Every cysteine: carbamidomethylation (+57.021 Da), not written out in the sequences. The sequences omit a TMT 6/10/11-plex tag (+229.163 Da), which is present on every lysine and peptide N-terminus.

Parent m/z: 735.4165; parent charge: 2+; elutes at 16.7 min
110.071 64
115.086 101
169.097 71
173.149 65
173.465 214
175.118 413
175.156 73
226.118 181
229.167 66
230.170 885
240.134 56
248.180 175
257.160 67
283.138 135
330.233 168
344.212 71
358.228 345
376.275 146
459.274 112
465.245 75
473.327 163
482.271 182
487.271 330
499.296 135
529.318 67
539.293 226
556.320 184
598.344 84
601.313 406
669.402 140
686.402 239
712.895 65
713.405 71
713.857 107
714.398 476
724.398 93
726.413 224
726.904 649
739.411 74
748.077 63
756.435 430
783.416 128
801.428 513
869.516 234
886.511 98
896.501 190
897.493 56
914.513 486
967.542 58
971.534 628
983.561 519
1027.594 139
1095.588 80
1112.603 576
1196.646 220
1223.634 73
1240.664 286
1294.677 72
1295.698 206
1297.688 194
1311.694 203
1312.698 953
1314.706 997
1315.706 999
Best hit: QENISLGPQVR (confident, 99%)
Formula: C60[13C]4H109N18[15N]O20 | Theoretical neutral mass: 1468.8201 Da | Precursor mass error: -1.1 ppm | Matched intensity: 60% | From protein: 40S ribosomal protein S14-like protein (CTHT_0071230, G0SFL1) | Organism: Chaetomium thermophilum | Termini: one end was not made by the enzyme
Fragment matches: 175.118 = y1+, 499.296 = y4+, 556.320 = y5+, 669.402 = y6+, 756.435 = y7+, 869.516 = y8+, 983.561 = y9+, 1112.603 = y10+, 358.228 = b1+, 487.271 = b2+, 601.313 = b3+, 714.398 = b4+, 801.428 = b5+, 914.513 = b6+, 971.534 = b7+, 1196.646 = b9+, 257.160 = y2-NH3+, 482.271 = y4-NH3+, 539.293 = y5-NH3+, 739.411 = y7-NH3+, 783.416 = b5-H2O+, 896.501 = b6-H2O+, 897.493 = b6-NH3+, 330.233 = a1+, 459.274 = a2+, 686.402 = a4+, 726.413 = prec-H2O++, 726.904 = prec-NH3++, 226.118 = PQ internal, 283.138 = GPQ internal, 230.170 = tag ion

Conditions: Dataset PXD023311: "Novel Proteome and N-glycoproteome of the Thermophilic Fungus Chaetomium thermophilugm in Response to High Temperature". Origin (species): Thermochaetoides thermophila. Sample details: strain: CGMCC 3.17990; material: mycelium; medium: CCM medium; time: 3 days growth; temperature: 30, 50 and 55 °C mixed in one TMT set; fraction: 2. The digesting enzyme was trypsin. Acquired on Q Exactive Plus with HCD.